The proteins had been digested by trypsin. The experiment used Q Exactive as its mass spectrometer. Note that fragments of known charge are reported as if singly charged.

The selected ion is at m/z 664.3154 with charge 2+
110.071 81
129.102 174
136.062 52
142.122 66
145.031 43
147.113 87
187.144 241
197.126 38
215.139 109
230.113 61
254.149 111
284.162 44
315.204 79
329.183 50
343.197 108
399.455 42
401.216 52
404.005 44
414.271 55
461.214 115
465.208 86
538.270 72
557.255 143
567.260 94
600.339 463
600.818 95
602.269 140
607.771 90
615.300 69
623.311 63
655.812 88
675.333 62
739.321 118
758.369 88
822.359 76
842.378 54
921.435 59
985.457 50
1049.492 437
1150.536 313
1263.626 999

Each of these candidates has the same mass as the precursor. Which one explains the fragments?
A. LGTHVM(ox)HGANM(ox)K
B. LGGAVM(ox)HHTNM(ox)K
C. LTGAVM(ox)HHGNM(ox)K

Candidate C.

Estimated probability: 99%
Annotated peaks:
110.071  immonium H
129.102  y1-18
147.113  y1
187.144  a2
197.126  b2-18
215.139  b2
230.113  internal-TGA
254.149  b3-18
315.204  a4
329.183  internal-TGAV
343.197  b4
401.216  y4-64
465.208  y4
538.270  y5-64
557.255  y10^2
602.269  y5
607.771  y11^2
655.812  precursor-17^2
675.333  y6-64
739.321  y6
921.435  y8-64
1049.492  y10-64
1150.536  y11-64